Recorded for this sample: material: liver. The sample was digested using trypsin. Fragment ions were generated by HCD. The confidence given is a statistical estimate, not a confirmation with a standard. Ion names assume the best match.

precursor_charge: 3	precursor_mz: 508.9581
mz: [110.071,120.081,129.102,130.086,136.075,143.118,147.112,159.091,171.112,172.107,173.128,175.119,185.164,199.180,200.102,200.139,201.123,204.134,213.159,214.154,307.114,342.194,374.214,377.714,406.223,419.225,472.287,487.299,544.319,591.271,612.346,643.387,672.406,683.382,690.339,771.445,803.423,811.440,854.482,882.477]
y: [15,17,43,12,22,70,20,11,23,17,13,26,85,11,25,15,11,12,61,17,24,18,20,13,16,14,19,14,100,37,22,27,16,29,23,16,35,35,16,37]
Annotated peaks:
ion	m/z
y1	175.119
int. AAG	200.102
b6(2+)	342.194
y3	374.214
b7(2+)	377.714
b8(2+)	406.223
y4	487.299
y5	544.319
b5	612.346
y6	643.387
b6	683.382
y8	771.445
b8	811.440
a9	854.482
b9	882.477
Likeliest peptide: (cam)-TRPTVAAGAVGLAQR [outside chance, 30%]